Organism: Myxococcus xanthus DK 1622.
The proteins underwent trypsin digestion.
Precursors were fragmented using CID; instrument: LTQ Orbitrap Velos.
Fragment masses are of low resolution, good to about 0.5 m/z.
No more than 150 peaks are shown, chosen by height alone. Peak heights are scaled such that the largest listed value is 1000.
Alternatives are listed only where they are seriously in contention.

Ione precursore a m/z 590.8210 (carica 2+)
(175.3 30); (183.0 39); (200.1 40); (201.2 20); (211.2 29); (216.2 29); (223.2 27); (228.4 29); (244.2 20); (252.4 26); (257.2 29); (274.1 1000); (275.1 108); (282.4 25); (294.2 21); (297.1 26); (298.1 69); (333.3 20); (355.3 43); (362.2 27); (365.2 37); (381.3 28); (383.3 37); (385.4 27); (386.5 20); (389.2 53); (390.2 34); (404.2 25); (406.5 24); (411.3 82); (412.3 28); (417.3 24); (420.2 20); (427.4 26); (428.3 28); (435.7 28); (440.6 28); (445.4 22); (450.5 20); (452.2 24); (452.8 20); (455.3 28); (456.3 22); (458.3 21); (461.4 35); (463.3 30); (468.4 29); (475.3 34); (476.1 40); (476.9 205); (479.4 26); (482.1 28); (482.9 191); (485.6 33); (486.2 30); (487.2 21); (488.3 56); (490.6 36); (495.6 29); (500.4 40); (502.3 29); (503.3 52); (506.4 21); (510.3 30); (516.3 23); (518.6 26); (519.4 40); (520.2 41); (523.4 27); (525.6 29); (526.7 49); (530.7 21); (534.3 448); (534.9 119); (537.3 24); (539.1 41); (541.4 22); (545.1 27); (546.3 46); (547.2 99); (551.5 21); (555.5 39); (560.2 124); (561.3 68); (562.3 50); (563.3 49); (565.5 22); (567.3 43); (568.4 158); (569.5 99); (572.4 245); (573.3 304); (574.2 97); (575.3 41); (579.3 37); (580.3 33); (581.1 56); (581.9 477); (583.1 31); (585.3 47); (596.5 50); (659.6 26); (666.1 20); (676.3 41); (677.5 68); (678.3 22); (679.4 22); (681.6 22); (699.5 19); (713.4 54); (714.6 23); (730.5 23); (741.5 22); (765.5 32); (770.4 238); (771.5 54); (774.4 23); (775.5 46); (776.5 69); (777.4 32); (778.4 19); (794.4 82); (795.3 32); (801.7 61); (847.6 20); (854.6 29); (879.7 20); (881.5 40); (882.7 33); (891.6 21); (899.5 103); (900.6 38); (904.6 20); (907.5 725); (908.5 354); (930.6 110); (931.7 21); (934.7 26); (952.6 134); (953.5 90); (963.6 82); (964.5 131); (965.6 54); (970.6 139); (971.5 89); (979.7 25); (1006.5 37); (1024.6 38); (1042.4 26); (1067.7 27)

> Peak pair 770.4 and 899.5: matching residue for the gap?
Peak-to-peak difference 129.1; matches glutamate (E), residue mass 129.0.

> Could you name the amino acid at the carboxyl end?
Residue: arginine (R).

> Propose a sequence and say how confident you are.
* LPAEGQPVDVR: confident

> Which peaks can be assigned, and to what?
274.1 = y2; 907.5 = b9; 581.9 = precursor-H2O²⁺; 534.3 = y10²⁺; 908.5 = b9 M+1; 770.4 = y7; 476.9 = y9-H2O²⁺; 970.6 = y9; 952.6 = y9-H2O; 899.5 = y8; 971.5 = y9 M+1; 411.3 = b4; 488.3 = y4; 771.5 = y7 M+1; 713.4 = y6; 389.2 = y3; 567.3 = y5-H2O; 900.6 = y8 M+1; 1006.5 = b10; 579.3 = b6-NH3; 257.2 = y2-NH3; 211.2 = b2; 412.3 = b4 M+1; 1067.7 = y10; 714.6 = y6 M+1; 774.4 = b8-H2O

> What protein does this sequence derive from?
Holliday junction branch migration complex subunit RuvA (ruvA, Q1D2J5), residues 38 to 48.

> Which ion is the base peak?
m/z 274.1 is labelled y2, which refers to the last 2 residues (VR), charge 1+.

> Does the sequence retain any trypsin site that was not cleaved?
The peptide contains none.